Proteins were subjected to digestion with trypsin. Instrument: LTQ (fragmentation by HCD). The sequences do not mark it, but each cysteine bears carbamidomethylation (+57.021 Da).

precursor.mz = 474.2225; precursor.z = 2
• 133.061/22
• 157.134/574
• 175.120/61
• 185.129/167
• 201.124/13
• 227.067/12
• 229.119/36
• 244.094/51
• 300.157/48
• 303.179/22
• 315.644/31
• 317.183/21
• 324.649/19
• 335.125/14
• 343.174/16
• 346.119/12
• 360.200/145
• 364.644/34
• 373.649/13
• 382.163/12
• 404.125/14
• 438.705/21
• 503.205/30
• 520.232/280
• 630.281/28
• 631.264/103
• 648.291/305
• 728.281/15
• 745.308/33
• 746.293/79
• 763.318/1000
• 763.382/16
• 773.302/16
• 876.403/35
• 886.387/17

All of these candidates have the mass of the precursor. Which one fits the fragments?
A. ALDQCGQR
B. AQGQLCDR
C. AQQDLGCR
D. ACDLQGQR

The peptide is ALDQCGQR (A).

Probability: 0.99
Labelled peaks:
- 157.134: a2
- 175.120: y1
- 185.129: b2
- 201.124: int(LD-CO)
- 229.119: int(LD)
- 244.094: int(DQ)
- 300.157: b3
- 303.179: y2
- 324.649: y5++
- 343.174: y3-NH3
- 346.119: int(QCG)
- 360.200: y3
- 373.649: y6-NH3++
- 382.163: y6++
- 404.125: int(DQC)
- 438.705: y7++
- 503.205: y4-NH3
- 520.232: y4
- 631.264: y5-NH3
- 648.291: y5
- 745.308: y6-H2O
- 746.293: y6-NH3
- 763.318: y6
- 876.403: y7